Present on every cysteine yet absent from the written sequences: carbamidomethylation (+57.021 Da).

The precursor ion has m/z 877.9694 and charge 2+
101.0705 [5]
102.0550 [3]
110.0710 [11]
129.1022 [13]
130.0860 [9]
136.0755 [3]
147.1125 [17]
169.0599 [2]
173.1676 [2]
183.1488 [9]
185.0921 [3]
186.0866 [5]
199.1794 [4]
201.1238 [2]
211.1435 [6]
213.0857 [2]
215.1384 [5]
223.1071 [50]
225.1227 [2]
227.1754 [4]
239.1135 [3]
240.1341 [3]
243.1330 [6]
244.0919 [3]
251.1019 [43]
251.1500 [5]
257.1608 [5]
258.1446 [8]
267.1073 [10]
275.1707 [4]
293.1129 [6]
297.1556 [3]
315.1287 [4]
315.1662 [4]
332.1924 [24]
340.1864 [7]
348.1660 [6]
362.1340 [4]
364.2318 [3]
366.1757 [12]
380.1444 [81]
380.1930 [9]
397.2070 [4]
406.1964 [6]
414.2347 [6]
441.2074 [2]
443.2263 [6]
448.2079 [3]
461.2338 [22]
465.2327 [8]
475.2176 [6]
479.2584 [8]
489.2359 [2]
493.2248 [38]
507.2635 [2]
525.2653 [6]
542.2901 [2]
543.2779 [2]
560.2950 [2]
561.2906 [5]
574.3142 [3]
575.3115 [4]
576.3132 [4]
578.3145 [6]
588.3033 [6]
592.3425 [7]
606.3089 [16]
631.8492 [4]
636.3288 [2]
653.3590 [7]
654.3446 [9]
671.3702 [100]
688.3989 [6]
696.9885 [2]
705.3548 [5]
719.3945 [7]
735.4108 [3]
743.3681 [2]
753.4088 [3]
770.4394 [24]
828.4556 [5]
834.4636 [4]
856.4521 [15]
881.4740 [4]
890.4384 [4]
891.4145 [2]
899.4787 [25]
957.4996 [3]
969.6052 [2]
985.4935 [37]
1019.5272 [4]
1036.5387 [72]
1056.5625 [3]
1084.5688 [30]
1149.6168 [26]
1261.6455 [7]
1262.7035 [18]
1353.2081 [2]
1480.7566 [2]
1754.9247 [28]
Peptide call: SYEILLHEVPIEGQK - 99%
Modified residues: none; Precursor mass error: -0.5 ppm; Bond coverage: 13 of 14; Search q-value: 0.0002; Precursor neutral mass: 1753.924 Da
Ions assigned: y1 (147.1125), y2 (275.1707), y3 (332.1924), y4 (461.2338), y5 (574.3142), y6 (671.3702), y7 (770.4394), y8 (899.4787), y9 (1036.5387), y10 (1149.6168), y10++ (575.3115), y11 (1262.7035), y11++ (631.8492), y12++ (688.3989), b2 (251.1019), b3 (380.1444), b4 (493.2248), b5 (606.3089), b6 (719.3945), b7 (856.4521), b8 (985.4935), b9 (1084.5688), b13 (1480.7566), y1-H2O (129.1022), y1-NH3 (130.0860), y2-H2O (257.1608), y2-NH3 (258.1446), y3-NH3 (315.1662), y4-H2O (443.2263), y6-H2O (653.3590), y6-NH3 (654.3446), y7-NH3 (753.4088), y8-H2O (881.4740), b3-H2O (362.1340), b4-H2O (475.2176), b5-H2O (588.3033), a2 (223.1071), a4 (465.2327), a5 (578.3145), a7 (828.4556), a8 (957.4996), a9 (1056.5625), precursor (1754.9247), int. PI-CO (183.1488), int. GQ (186.0866), int. IL-CO (199.1794), int. PI (211.1435), int. EI-CO (215.1384), int. EI-H2O (225.1227), int. IL (227.1754), int. HE-CO (239.1135), int. EI (243.1330), int. LH (251.1500), int. HE (267.1073), int. YE (293.1129), int. EGQ (315.1287), int. PIE (340.1864), int. HEV-H2O (348.1660), int. LLH (364.2318), int. HEV (366.1757), int. LHE (380.1930), int. PIEG (397.2070), int. YEI (406.1964), int. LHEV (479.2584), int. PIEGQ (525.2653), immonium Q (101.0705), immonium E (102.0550), immonium H (110.0710), immonium Y (136.0755)

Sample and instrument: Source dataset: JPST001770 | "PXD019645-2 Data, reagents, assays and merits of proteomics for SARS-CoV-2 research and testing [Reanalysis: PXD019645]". Protein digestion was performed with trypsin. Acquisition was done on Orbitrap Fusion Lumos.